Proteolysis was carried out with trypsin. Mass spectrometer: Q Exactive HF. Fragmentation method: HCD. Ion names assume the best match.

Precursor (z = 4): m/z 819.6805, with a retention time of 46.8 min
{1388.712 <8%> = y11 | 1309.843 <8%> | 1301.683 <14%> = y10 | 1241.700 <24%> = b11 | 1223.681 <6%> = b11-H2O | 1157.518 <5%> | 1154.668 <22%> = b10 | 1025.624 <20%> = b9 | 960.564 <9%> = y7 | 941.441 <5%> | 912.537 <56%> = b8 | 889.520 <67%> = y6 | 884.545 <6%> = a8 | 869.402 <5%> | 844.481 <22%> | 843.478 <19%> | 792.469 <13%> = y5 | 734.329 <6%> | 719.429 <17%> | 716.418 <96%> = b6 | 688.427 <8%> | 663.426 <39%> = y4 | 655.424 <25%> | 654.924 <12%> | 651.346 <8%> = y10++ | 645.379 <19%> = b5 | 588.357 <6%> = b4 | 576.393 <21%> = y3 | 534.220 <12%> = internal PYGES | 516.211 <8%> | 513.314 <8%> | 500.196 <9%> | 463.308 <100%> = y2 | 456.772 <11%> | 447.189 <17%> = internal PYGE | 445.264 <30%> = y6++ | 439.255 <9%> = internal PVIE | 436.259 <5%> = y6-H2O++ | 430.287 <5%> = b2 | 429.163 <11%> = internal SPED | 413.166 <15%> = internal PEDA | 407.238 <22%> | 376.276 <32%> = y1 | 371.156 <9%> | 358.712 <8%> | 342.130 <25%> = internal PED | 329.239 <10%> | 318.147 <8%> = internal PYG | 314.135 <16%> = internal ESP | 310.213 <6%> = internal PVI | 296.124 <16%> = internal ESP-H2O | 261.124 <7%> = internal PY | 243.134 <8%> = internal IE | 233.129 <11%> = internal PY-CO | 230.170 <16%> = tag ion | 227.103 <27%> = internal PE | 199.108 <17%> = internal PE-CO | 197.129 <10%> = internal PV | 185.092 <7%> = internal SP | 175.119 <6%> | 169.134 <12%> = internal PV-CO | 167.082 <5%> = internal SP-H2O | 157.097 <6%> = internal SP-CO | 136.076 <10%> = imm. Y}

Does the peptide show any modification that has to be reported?
Yes, it bears a TMT 6/10/11-plex tag on the N-terminus and a TMT 6/10/11-plex tag on K28.

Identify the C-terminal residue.
Lysine (K)

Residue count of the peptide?
The peptide is 28 residues long.

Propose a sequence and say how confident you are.
#1 (+229.16)-SLGTGAPVIESPYGESISPEDAPESISK(+229.16): 0.99